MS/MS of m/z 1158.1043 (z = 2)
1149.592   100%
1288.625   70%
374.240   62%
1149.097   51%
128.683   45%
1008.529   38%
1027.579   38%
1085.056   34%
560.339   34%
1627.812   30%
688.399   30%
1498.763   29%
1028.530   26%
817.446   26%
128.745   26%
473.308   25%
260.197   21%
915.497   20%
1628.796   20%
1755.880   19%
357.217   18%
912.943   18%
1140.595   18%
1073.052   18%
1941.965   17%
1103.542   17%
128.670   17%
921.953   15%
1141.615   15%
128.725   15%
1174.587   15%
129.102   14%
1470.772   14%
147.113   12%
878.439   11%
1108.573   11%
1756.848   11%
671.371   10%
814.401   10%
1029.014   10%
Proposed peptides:
1. VAEGEFSNLRANPIEQSVNLK, 0.99
Chemical formula: C100H163N29O34
Error: +1.0 ppm
Matched intensity: 82%
Bonds covered: 14 of 20
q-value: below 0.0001
Precursor neutral mass: 2314.194 Da
Fragment assignments: 129.10: y1-H2O+, 147.11: y1+, 260.20: y2+, 357.22: y3-NH3+, 374.24: y3+, 473.31: y4+, 560.34: y5+, 671.37: y6-NH3+, 688.40: y6+, 814.40: b15++, 817.45: y7+, 878.44: b16++, 912.94: b17-H2O++, 915.50: y16++, 921.95: b17++, 1008.53: y18++, 1027.58: y9+, 1073.05: y19++, 1085.06: b20++, 1103.54: b10+, 1108.57: y20++, 1141.62: y10+, 1149.10: precursor-H2O++, 1149.59: precursor-NH3++, 1174.59: b11+, 1288.63: b12+, 1470.77: a14+, 1498.76: b14+, 1627.81: b15+, 1755.88: b16+, 1941.97: b18+

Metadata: Sample organism: Akkermansia muciniphila ATCC BAA-835. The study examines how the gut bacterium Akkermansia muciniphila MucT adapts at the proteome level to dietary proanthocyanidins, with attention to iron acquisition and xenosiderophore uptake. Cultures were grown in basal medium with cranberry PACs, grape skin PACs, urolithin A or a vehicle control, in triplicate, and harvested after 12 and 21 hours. The protease here was trypsin. The spectra come from Orbitrap Exploris 480, and fragmentation was by HCD.